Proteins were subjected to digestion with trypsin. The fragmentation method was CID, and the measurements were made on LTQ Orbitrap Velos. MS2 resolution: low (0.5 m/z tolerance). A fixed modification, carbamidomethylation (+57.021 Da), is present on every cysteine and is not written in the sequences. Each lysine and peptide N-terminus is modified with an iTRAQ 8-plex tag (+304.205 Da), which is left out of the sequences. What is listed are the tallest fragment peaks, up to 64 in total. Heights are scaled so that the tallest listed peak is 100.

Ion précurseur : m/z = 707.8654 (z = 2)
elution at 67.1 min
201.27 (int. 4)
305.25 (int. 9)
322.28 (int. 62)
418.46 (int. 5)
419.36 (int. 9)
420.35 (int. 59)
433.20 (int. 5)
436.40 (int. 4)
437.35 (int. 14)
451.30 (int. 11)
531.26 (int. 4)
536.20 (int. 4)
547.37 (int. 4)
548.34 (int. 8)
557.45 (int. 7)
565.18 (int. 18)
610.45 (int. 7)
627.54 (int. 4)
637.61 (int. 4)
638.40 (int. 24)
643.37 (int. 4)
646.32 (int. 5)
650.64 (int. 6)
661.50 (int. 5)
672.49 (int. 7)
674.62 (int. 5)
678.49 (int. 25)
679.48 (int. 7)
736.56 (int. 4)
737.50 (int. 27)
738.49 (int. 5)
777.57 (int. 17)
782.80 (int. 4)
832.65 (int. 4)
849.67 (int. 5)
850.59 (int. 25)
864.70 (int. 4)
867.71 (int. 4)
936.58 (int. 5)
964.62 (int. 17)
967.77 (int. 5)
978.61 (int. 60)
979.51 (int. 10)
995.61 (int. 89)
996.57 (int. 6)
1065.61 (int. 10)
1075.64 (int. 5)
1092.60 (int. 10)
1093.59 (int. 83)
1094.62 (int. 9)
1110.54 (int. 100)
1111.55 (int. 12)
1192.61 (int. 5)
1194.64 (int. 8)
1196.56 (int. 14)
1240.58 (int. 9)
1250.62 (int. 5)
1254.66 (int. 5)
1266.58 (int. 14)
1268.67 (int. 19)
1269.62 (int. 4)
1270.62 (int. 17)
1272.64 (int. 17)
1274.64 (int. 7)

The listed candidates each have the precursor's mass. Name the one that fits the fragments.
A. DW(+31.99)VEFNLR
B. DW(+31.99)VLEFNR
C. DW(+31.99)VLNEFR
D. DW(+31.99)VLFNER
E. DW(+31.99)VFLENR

C = DW(+31.99)VLNEFR. b and y ions matched in the spectrum: 7 for A, 11 for B, 13 for C, 11 for D and 9 for E.

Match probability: 90%
Fragment ions: y7 = 995.61, b6 = 1093.59, y2 = 322.28, y7-17 = 978.61, b1 = 420.35, b3 = 737.50, b4 = 850.59, y5 = 678.49, b2 = 638.40, y6 = 777.57, b5 = 964.62, y3 = 451.30, a6 = 1065.61, y7-17+i = 979.51, b7 = 1240.58, y2-17 = 305.25, b6+i = 1094.62, y4-17 = 548.34, a2 = 610.45, y5+i = 679.48, y7+i = 996.57, b3+i = 738.49, y5-17 = 661.50, b6-18 = 1075.64, a5 = 936.58, y4-18 = 547.37, b4-18 = 832.65